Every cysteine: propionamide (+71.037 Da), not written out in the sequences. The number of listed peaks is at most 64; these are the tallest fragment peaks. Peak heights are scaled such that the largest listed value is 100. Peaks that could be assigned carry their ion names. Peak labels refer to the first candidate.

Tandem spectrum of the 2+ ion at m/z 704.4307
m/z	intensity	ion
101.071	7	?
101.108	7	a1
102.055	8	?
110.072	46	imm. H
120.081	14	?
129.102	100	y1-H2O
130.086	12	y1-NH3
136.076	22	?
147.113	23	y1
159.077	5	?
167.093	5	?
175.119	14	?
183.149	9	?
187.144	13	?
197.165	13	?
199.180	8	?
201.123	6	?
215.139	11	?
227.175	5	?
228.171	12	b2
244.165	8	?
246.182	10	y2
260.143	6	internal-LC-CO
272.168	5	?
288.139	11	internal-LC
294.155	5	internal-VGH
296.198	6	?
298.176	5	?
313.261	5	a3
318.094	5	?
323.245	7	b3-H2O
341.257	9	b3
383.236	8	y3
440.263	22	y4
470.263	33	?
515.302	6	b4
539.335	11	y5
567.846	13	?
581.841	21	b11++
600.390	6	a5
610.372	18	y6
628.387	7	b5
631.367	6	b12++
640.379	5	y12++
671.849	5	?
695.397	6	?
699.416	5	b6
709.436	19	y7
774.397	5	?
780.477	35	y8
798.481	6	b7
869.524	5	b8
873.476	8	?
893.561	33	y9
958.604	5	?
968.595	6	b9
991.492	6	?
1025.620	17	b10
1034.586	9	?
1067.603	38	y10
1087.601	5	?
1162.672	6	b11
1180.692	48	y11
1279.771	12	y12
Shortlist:
* KVLCLAVAVGHVK: 99%
PTMs: only the fixed ones; Molecular formula: C64H114N18O15S; Precursor error: +2.6 ppm; Explained intensity: 69%; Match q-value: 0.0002; Order not fixed by the main ion series: none

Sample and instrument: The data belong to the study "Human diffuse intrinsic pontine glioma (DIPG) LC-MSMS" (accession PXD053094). Biological source: Homo sapiens. The protease used was trypsin. Which instrument and fragmentation? Q Exactive HF and HCD.